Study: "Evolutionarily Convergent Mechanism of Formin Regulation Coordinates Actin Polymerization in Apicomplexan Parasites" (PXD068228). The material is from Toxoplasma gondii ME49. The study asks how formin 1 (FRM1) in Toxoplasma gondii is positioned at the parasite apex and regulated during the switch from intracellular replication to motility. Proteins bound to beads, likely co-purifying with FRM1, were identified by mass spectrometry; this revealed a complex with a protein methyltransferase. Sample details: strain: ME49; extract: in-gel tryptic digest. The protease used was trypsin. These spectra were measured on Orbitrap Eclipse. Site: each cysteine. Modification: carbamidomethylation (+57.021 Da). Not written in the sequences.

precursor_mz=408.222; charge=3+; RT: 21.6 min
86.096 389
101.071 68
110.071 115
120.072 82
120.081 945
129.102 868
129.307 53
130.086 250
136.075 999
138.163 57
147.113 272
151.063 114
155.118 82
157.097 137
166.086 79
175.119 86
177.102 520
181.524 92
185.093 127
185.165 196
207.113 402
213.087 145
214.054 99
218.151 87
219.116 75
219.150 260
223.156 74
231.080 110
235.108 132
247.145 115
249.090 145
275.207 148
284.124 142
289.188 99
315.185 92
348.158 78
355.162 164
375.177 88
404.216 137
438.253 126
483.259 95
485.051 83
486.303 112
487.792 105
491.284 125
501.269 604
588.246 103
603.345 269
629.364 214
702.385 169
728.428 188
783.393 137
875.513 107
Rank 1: TM[+15.9949]VFVKPDAAK
Assignment confidence: secure
Other possibilities: -
Bonds covered: 9 of 10; Protein: Myosin-B/C (O00936); Position in protein: 763-773; Organism: Toxoplasma gondii; Order not fixed by the main ion series: T1-M2
Fragment annotation: imm. F 120.08 | y1-H2O 129.10 | y1-NH3 130.09 | y1 147.11 | b2-CH4SO 185.09 | y2 218.15 | b2-H2O 231.08 | b2 249.09 | internal PDA 284.12 | y3 289.19 | y6++ 315.19 | b3 348.16 | internal PDAA 355.16 | y4 404.22 | y8++ 438.25 | y5-H2O 483.26 | y9++ 487.79 | y5 501.27 | y6 629.36 | y7 728.43 | y8 875.51